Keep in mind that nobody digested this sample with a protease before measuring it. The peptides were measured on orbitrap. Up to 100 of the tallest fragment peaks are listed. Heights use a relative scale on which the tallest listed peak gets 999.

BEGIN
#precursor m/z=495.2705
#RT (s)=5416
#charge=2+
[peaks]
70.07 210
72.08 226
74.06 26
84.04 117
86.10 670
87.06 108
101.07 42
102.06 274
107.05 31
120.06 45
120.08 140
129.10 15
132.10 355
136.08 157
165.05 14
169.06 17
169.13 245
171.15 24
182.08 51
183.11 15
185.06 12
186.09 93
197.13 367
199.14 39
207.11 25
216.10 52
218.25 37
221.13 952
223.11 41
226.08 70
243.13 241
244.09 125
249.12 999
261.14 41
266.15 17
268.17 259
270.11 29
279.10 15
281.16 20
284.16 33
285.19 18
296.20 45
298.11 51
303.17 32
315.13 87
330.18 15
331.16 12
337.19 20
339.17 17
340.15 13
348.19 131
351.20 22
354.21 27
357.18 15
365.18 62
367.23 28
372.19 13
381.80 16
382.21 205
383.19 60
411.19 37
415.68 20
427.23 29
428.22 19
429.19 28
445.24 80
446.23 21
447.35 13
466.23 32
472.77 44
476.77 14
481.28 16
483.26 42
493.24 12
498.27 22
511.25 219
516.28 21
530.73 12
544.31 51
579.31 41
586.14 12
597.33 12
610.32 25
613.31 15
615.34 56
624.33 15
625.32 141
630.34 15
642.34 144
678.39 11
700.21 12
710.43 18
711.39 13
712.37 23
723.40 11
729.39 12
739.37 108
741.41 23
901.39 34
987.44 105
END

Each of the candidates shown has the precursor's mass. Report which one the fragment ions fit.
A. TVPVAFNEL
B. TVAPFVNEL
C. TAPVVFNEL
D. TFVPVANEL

Option D: TFVPVANEL.

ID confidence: 0.99
Peaks accounted for: 70.07 = P immonium | 72.08 = V immonium | 74.06 = a1 | 84.04 = E-H2O immonium | 86.10 = L/I immonium | 87.06 = N immonium | 102.06 = E immonium | 120.08 = F immonium | 132.10 = y1 | 169.13 = internal VP-CO | 186.09 = internal AN | 197.13 = internal VP | 216.10 = internal NE-CO | 221.13 = a2 | 226.08 = internal NE-H2O | 243.13 = y2-H2O | 244.09 = internal NE | 249.12 = b2 | 261.14 = y2 | 268.17 = internal PVA | 296.20 = internal VPV | 315.13 = internal ANE | 330.18 = b3-H2O | 348.19 = b3 | 357.18 = y3-H2O | 367.23 = internal VPVA | 382.21 = internal PVAN | 427.23 = b4-H2O | 429.19 = y4-NH3 | 445.24 = b4 | 511.25 = internal PVANE | 544.31 = b5 | 597.33 = b6-H2O | 615.34 = b6 | 624.33 = y6-H2O | 625.32 = y6-NH3 | 642.34 = y6 | 712.37 = b7-NH3 | 723.40 = y7-H2O | 729.39 = b7